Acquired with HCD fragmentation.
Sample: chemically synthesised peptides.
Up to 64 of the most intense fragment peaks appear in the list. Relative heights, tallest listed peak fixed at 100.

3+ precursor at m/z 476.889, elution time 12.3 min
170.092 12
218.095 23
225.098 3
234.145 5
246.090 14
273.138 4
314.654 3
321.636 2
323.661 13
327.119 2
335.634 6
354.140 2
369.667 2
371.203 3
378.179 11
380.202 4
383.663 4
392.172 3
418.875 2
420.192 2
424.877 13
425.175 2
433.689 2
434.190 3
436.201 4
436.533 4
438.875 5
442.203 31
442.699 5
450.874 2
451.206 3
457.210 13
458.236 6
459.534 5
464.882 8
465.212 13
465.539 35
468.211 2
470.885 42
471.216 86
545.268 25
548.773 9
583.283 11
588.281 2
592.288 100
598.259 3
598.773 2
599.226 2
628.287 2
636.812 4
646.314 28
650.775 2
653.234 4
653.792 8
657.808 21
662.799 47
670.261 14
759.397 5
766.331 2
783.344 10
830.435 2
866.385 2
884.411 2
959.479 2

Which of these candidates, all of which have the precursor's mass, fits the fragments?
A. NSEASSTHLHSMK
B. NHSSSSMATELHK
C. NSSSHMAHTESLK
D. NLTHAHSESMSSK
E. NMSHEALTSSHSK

NMSHEALTSSHSK, listed as E.

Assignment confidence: 99%
Fragment assignments:
ion	m/z
a2	218.095
int. SH	225.098
y2	234.145
b2	246.090
y5^2+	273.138
y6-18^2+	314.654
y6^2+	323.661
b6-17^2+	327.119
b6^2+	335.634
int. SHE	354.140
y3	371.203
y7^2+	380.202
b7-17^2+	383.663
b7^2+	392.172
int. SHEA	425.175
b8-17^2+	434.190
y12^3+	438.875
b8^2+	442.699
y4	458.236
prec-18^3+	470.885
prec-17^3+	471.216
y5	545.268
y10^2+	548.773
y11-18^2+	583.283
y11^2+	592.288
b11^2+	598.259
b5	599.226
y6	646.314
b6-17	653.234
y12^2+	657.808
b6	670.261
y7	759.397
b7	783.344
y8	830.435
b8-18	866.385
y9	959.479